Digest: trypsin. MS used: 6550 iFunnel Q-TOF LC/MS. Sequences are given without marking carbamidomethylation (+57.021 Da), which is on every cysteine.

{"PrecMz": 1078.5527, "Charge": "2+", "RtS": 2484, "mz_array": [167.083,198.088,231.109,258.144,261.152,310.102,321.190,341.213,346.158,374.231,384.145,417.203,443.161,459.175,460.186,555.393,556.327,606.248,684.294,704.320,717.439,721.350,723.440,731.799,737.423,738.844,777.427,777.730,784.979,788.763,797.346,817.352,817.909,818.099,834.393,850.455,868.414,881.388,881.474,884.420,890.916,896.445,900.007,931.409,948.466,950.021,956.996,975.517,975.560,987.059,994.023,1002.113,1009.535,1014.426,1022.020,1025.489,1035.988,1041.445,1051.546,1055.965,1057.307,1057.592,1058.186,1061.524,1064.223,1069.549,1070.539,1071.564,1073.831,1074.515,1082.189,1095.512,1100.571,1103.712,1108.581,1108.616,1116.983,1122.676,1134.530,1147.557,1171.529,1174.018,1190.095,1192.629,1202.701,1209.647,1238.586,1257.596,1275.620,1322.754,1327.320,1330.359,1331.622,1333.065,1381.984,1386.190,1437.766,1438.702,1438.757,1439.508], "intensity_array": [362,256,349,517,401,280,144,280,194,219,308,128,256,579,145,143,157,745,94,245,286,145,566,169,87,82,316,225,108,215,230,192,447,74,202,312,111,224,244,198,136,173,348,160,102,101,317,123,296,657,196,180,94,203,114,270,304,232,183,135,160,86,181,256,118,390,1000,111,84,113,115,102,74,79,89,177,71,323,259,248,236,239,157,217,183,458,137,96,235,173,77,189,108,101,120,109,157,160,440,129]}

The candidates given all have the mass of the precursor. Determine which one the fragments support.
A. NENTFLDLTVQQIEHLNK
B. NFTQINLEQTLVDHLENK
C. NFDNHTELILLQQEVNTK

Option A. Totals of matched b and y ions: 13 for A, 3 for B and 1 for C.

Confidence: 99%
Fragment annotation: 261.152 is y2, 374.231 is y3, 881.474 is y7, 1009.535 is y8, 1108.616 is y9, 1209.647 is y10, 1322.754 is y11, 1437.766 is y12, 956.996 is y16^2, 459.175 is b4, 606.248 is b5, 1147.557 is b10, 1275.620 is b11, 948.466 is b16^2, 1192.629 is y10-NH3, 817.352 is b7-NH3, 1257.596 is b11-H2O, 1069.549 is parent-H2O^2